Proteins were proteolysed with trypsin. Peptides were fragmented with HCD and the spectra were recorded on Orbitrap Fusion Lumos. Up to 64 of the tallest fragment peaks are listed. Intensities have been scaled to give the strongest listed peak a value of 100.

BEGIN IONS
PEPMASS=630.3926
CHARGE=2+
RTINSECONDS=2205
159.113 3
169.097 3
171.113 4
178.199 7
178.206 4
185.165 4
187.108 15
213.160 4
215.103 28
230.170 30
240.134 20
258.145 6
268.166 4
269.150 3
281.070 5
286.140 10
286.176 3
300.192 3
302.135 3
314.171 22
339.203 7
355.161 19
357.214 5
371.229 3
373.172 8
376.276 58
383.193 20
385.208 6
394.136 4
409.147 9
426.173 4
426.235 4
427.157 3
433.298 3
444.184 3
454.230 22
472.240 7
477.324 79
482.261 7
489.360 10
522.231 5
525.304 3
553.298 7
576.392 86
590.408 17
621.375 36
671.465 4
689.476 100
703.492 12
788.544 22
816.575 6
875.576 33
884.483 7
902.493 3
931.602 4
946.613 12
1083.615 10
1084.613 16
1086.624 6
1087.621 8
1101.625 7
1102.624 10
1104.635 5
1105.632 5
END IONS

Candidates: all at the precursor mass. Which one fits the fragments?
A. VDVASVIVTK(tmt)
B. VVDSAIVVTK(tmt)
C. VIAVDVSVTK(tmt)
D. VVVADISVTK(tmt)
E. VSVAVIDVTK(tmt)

Option A.

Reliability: almost certain
Peak annotations: 689.476 [y4]; 576.392 [y3]; 477.324 [y2]; 376.276 [y1]; 875.576 [y6]; 230.170 [tag ion]; 215.103 [b2]; 454.230 [b5-H2O]; 314.171 [b3]; 788.544 [y5]; 240.134 [VAS-H2O internal]; 187.108 [a2]; 946.613 [y7]; 286.140 [DVA internal]; 373.172 [DVAS internal]; 553.298 [b6-H2O]; 472.240 [b5]; 258.145 [VAS internal]; 385.208 [b4]; 357.214 [a4]; 171.113 [VA internal]; 185.165 [VI-CO internal]; 213.160 [VI internal]; 671.465 [y4-H2O]; 300.192 [SVI internal]; 371.229 [ASVI internal]; 286.176 [a3]